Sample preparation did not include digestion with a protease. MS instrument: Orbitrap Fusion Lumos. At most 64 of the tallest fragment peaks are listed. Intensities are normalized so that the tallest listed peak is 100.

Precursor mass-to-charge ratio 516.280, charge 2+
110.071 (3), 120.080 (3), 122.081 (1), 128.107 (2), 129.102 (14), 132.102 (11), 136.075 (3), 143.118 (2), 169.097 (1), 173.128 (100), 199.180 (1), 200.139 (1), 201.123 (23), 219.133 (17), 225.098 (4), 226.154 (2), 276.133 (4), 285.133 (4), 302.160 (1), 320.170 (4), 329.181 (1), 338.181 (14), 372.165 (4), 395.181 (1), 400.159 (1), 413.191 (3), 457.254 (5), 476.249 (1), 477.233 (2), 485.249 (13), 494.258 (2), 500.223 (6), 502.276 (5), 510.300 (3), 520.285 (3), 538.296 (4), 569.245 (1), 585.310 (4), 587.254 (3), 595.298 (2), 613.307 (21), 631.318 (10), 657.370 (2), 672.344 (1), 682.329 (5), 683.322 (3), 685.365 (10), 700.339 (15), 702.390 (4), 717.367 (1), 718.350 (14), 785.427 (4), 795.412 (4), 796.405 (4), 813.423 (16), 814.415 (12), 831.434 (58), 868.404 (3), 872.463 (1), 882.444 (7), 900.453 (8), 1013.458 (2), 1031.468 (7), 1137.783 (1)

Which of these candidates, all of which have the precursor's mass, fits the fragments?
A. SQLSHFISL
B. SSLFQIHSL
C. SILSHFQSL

Option C, SILSHFQSL.

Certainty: 99%
Explained peaks: imm. H at 110.071; imm. F at 120.080; y1 at 132.102; a2 at 173.128; b2 at 201.123; y2 at 219.133; internal SH at 225.098; internal FQ at 276.133; internal HF at 285.133; internal LSH-18 at 320.170; y3-18 at 329.181; internal LSH at 338.181; internal SHF at 372.165; internal HFQ at 413.191; y4-18 at 476.249; y4-17 at 477.233; internal LSHF at 485.249; y4 at 494.258; internal SHFQ at 500.223; a5 at 510.300; b5-18 at 520.285; b5 at 538.296; y5-18 at 613.307; y5 at 631.318; a6 at 657.370; b6 at 685.365; y6-18 at 700.339; y6 at 718.350; a7 at 785.427; b7-18 at 795.412; b7 at 813.423; y7-17 at 814.415; y7 at 831.434; a8 at 872.463; b8-18 at 882.444; b8 at 900.453